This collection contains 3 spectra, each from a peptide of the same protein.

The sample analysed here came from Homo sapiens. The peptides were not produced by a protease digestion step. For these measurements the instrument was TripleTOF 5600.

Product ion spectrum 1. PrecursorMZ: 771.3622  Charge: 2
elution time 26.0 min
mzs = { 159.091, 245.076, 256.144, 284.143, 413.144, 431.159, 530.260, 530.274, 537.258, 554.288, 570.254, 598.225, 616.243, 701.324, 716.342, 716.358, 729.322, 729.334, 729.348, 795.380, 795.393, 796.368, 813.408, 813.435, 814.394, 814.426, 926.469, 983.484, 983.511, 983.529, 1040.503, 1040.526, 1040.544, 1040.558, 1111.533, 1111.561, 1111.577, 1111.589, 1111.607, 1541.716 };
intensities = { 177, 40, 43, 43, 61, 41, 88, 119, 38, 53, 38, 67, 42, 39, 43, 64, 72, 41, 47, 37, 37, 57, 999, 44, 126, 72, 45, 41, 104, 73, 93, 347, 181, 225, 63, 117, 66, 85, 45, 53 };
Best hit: EDWAGGLPWGGRSPG (prob. 99%)
Labelled peaks:
* 159.09 = Imm-W
* 245.08 = b2
* 413.14 = b3-H2O
* 431.16 = b3
* 530.27 = y6
* 554.29 = internal PWGGR
* 598.23 = b6-H2O
* 616.24 = b6
* 701.32 = a7
* 716.34 = y7
* 729.32 = b7
* 795.39 = y8-H2O
* 796.37 = y8-NH3
* 813.41 = y8
* 926.47 = y9
* 983.51 = y10
* 1040.53 = y11
* 1111.56 = y12
* 1541.72 = prec

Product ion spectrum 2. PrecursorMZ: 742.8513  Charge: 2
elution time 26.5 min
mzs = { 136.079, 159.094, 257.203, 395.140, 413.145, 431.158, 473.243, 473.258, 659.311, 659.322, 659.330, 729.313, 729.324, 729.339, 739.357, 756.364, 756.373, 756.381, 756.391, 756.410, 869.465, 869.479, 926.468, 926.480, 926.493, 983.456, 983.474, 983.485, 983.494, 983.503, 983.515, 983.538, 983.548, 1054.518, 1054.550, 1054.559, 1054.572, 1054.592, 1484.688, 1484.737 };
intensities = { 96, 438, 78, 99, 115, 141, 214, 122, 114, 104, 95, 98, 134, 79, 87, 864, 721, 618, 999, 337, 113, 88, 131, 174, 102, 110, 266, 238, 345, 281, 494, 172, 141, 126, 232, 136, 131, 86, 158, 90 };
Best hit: EDWAGGLPWGGRSP (prob. 99%)
Labelled peaks:
* 159.09 = Imm-W
* 413.15 = b3-H2O
* 431.16 = b3
* 473.24 = y5
* 659.32 = y6
* 729.32 = b7
* 739.36 = y7-NH3
* 756.38 = y7
* 869.47 = y8
* 926.48 = y9
* 983.50 = y10
* 1054.55 = y11
* 1484.69 = prec

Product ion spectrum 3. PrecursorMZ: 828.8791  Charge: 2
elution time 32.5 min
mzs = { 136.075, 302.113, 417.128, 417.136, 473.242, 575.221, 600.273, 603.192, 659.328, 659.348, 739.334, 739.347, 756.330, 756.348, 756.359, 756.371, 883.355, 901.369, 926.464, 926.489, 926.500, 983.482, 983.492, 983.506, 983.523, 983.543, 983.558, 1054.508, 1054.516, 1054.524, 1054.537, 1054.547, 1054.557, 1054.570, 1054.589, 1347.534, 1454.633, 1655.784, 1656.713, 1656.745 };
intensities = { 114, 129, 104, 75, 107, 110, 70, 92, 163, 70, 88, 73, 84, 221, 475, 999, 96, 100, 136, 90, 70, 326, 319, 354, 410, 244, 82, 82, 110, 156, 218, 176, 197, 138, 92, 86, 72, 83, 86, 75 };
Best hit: DGEDWAGGLPWGGRSP (prob. 99%)
Labelled peaks:
* 417.13 = b4
* 473.24 = y5
* 659.33 = y6
* 739.35 = y7-NH3
* 756.37 = y7
* 883.36 = b9-H2O
* 901.37 = b9
* 926.49 = y9
* 983.51 = y10
* 1054.55 = y11
* 1454.63 = b14
* 1656.75 = prec

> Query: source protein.
Interleukin-21 receptor (IL21R, Q9HBE5).

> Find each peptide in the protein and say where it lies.
DGEDWAGGLPWGGRSP (455-470), EDWAGGLPWGGRSP (457-470), EDWAGGLPWGGRSPG (457-471).

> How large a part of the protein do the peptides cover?
3% of the protein: 17 of 538 residues.